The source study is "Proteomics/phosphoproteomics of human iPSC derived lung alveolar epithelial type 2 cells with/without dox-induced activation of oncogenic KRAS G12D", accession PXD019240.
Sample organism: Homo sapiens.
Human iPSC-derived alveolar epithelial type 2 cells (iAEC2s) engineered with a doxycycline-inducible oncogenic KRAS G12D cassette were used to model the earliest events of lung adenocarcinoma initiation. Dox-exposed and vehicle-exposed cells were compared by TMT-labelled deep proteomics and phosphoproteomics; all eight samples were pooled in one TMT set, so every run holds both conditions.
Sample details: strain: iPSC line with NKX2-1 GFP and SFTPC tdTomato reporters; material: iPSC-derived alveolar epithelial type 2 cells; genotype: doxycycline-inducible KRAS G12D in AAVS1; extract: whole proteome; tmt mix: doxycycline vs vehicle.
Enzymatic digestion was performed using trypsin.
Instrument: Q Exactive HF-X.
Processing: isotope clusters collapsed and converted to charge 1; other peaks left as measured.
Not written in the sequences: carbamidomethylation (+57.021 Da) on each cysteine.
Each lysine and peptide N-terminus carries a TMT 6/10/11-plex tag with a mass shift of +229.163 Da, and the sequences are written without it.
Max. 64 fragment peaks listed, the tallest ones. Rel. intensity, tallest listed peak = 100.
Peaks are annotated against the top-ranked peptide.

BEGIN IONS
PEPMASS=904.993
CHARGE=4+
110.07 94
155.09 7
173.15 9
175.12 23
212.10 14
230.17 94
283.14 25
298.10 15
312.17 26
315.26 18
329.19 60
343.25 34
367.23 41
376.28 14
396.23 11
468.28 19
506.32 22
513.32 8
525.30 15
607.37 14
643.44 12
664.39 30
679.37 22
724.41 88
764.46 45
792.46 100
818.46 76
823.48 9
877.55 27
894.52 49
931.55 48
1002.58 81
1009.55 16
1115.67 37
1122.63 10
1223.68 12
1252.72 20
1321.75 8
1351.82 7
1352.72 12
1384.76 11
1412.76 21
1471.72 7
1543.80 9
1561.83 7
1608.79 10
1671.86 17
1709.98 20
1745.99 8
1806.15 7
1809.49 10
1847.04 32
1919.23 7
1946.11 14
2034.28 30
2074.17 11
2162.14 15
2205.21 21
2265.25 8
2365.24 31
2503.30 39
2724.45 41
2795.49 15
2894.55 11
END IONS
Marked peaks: {"175.12": "y1 +R", "329.19": "y3 +PG", "513.32": "y5 +AI", "724.41": "y7 +PN", "823.48": "y8 +V", "894.52": "y9 +A", "1009.55": "y10 +D", "1122.63": "y11 +I", "1223.68": "y12 +T", "1352.72": "y13 +E", "1709.98": "y14 +K", "1847.04": "y15 +H", "1946.11": "y16 +V", "2074.17": "y17 +Q", "2205.21": "y18 +M", "2365.24": "y19 +C", "343.25": "b1 +L", "506.32": "b2 +Y", "607.37": "b3 +T", "664.39": "b4 +G", "818.46": "b6 +PG", "931.55": "b7 +L", "1002.58": "b8 +A", "1115.67": "b9 +I", "1252.72": "b10 +H", "1412.76": "b11 +C", "1543.80": "b12 +M", "1671.86": "b13 +Q", "2265.25": "b16 +VHK", "312.17": "y3-NH3", "315.26": "a1", "1384.76": "a11", "212.10": "internal PN", "283.14": "internal PNA", "298.10": "internal HC", "396.23": "internal PNAI", "110.07": "immonium H", "230.17": "tag ion"}
Candidate sequences:
- LYTGPGLAIHCMQVHKETIDAVPNAIPGR - very strong
PTMs: only the fixed ones; Monoisotopic mass: 3615.9424 Da; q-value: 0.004; Protein match: BUB3-interacting and GLEBS motif-containing protein ZNF207 (ZNF207, O43670); Position in protein: 44-72; Neutral mass: 3615.943 Da; Residues whose order the peaks leave open: P5-G6, P23-N24, A25-I26, P27-G28